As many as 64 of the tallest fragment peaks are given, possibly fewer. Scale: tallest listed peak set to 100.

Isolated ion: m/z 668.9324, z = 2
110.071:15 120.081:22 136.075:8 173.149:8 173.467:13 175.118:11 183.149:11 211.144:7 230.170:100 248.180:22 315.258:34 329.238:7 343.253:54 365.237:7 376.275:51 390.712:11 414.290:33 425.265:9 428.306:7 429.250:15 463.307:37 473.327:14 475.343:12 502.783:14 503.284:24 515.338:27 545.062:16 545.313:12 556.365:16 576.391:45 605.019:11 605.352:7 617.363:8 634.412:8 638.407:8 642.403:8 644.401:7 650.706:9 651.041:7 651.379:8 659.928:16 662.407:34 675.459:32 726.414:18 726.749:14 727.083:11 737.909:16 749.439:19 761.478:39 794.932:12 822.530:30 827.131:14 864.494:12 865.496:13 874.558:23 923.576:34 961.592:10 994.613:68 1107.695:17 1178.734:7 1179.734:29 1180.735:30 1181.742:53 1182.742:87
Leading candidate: [TMT6plex]-IATFVLSK[TMT6plex] (prob. 99%)
Mods: a TMT 6/10/11-plex tag on the N-terminus and a TMT 6/10/11-plex tag on K8
Molecular formula: C58[13C]8H111N11[15N]2O15
Precursor mass error: -2.2 ppm
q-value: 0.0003
Source protein: SPX domain-containing protein (CTHT_0004940, G0RY04)
Location: 578-585
Protein's organism: Chaetomium thermophilum
Measured neutral mass: 1335.850 Da
Peak annotations: 120.081 is immonium F; 230.170 is whole tag; 315.258 is a1; 343.253 is b1; 376.275 is y1; 414.290 is b2; 463.307 is y2; 515.338 is b3; 576.391 is y3; 634.412 is a4; 644.401 is b4-H2O; 659.928 is precursor-H2O 2+; 662.407 is b4; 675.459 is y4; 761.478 is b5; 822.530 is y5; 874.558 is b6; 923.576 is y6; 961.592 is b7; 994.613 is y7

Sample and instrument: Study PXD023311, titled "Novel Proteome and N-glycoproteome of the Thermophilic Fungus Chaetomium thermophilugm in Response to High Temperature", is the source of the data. Species: Thermochaetoides thermophila. The sample: strain: CGMCC 3.17990; material: mycelium; medium: CCM medium; time: 3 days growth; temperature: 30, 50 and 55 °C mixed in one TMT set; fraction: 18. The protease used was trypsin. These are HCD spectra acquired on Q Exactive Plus.